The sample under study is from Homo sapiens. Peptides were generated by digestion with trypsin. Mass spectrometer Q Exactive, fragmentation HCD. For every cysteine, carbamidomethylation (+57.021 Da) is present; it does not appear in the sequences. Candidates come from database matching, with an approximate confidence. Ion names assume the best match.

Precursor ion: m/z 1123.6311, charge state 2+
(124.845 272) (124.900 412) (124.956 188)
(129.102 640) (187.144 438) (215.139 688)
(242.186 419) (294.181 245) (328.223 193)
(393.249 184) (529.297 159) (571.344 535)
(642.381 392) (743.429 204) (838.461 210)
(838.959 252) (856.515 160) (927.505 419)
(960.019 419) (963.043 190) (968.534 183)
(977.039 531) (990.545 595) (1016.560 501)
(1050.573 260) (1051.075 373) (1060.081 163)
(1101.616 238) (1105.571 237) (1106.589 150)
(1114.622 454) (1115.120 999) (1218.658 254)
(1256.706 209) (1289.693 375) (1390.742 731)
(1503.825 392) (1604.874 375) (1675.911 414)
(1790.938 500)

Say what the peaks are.
294.181 = y2; 393.249 = y3; 990.545 = y8; 1105.571 = y9; 1218.658 = y10; 1289.693 = y11; 1390.742 = y12; 1503.825 = y13; 1604.874 = y14; 1675.911 = y15; 838.461 = y15++; 1790.938 = y16; 960.019 = y17++; 1016.560 = y18++; 215.139 = b2; 328.223 = b3; 571.344 = b5; 642.381 = b6; 743.429 = b7; 856.515 = b8; 1256.706 = b12; 927.505 = b17++; 977.039 = b18++; 1050.573 = b19++; 129.102 = y1-H2O; 968.534 = b18-NH3++; 187.144 = a2; 1114.622 = precursor-H2O++; 1115.120 = precursor-NH3++; 242.186 = internal LK; 838.959 = y15++ isotope; 1051.075 = b19++ isotope

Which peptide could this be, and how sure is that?
TILKDATLTALDRGQQQVFK 0.99

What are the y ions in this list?
y2, y3, y8, y9, y10, y11, y12, y13, y14, y15, y16, y17 and y18.